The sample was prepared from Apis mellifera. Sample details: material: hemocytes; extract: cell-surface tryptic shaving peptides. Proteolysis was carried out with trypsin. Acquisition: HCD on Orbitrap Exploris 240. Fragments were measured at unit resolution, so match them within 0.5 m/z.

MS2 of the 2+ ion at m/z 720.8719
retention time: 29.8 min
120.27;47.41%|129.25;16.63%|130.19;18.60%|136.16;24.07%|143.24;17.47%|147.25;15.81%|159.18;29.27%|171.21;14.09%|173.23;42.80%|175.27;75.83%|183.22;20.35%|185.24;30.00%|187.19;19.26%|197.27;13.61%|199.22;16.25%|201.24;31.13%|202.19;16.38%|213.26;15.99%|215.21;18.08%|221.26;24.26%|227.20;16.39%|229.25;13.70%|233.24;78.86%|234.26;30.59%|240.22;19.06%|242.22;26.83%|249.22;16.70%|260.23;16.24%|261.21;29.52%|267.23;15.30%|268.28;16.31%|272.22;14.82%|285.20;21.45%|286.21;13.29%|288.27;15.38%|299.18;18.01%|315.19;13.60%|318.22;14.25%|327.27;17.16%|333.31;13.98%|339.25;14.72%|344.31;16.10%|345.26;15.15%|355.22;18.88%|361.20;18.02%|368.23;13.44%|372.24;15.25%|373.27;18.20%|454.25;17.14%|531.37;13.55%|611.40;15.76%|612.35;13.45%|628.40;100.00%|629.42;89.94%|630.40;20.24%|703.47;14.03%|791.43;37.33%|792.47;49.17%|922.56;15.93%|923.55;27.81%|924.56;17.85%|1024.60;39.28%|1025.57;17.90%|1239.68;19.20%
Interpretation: FITFEDQQVVSK
Reliability: 0.45
Close rivals: anything else - 0.55
Neutral mass: 1439.729 Da
Identified fragments:
120.27;47.41% (unknown)|129.25;16.63% (unknown)|130.19;18.60% (unknown)|136.16;24.07% (unknown)|143.24;17.47% (unknown)|147.25;15.81% (y1)|159.18;29.27% (unknown)|171.21;14.09% (unknown)|173.23;42.80% (unknown)|175.27;75.83% (unknown)|183.22;20.35% (unknown)|185.24;30.00% (unknown)|187.19;19.26% (unknown)|197.27;13.61% (unknown)|199.22;16.25% (unknown)|201.24;31.13% (unknown)|202.19;16.38% (unknown)|213.26;15.99% (unknown)|215.21;18.08% (unknown)|221.26;24.26% (unknown)|227.20;16.39% (unknown)|229.25;13.70% (unknown)|233.24;78.86% (a2)|234.26;30.59% (unknown)|240.22;19.06% (unknown)|242.22;26.83% (unknown)|249.22;16.70% (unknown)|260.23;16.24% (unknown)|261.21;29.52% (b2)|267.23;15.30% (unknown)|268.28;16.31% (unknown)|272.22;14.82% (unknown)|285.20;21.45% (unknown)|286.21;13.29% (unknown)|288.27;15.38% (unknown)|299.18;18.01% (unknown)|315.19;13.60% (y3-H2O)|318.22;14.25% (unknown)|327.27;17.16% (unknown)|333.31;13.98% (y3)|339.25;14.72% (unknown)|344.31;16.10% (b3-H2O)|345.26;15.15% (unknown)|355.22;18.88% (unknown)|361.20;18.02% (unknown)|368.23;13.44% (unknown)|372.24;15.25% (unknown)|373.27;18.20% (unknown)|454.25;17.14% (unknown)|531.37;13.55% (unknown)|611.40;15.76% (unknown)|612.35;13.45% (unknown)|628.40;100.00% (unknown)|629.42;89.94% (unknown)|630.40;20.24% (unknown)|703.47;14.03% (unknown)|791.43;37.33% (unknown)|792.47;49.17% (unknown)|922.56;15.93% (unknown)|923.55;27.81% (unknown)|924.56;17.85% (unknown)|1024.60;39.28% (unknown)|1025.57;17.90% (unknown)|1239.68;19.20% (unknown)